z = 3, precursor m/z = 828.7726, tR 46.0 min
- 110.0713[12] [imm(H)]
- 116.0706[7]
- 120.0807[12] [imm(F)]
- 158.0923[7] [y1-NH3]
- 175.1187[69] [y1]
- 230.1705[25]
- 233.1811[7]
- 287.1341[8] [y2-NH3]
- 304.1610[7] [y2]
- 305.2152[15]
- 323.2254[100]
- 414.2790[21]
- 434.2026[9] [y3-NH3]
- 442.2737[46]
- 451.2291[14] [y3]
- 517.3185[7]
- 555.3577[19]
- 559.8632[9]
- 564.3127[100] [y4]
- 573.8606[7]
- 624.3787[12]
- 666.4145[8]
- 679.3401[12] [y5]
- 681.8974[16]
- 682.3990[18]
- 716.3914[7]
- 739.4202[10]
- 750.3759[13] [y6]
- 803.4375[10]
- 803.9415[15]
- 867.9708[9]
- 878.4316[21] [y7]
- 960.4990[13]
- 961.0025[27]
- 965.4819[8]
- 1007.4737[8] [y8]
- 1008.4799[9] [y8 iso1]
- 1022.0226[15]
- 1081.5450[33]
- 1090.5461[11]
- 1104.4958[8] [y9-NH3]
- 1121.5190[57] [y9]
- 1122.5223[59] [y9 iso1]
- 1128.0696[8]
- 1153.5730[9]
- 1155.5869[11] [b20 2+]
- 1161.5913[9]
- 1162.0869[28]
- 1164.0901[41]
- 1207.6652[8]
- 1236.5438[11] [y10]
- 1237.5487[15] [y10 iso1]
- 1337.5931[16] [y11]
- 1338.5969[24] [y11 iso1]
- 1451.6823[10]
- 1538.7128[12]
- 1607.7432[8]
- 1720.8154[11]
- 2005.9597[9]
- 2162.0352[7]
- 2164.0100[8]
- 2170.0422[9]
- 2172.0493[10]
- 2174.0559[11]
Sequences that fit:
- LVIQRHLSSLTDNEQADIFER 90%
Error: +7.7 ppm
Matched intensity: 43%
Bond coverage: 11 of 20
Protein's organism: Homo sapiens
Precursor neutral mass: 2483.296 Da
Order not shown by the fragments: L1-L10

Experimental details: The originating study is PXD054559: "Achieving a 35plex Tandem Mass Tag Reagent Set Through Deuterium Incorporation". Organism of origin: Homo sapiens. Conditions of this sample: material: cells. Cleavage enzyme: trypsin. Ion dissociation was performed by HCD.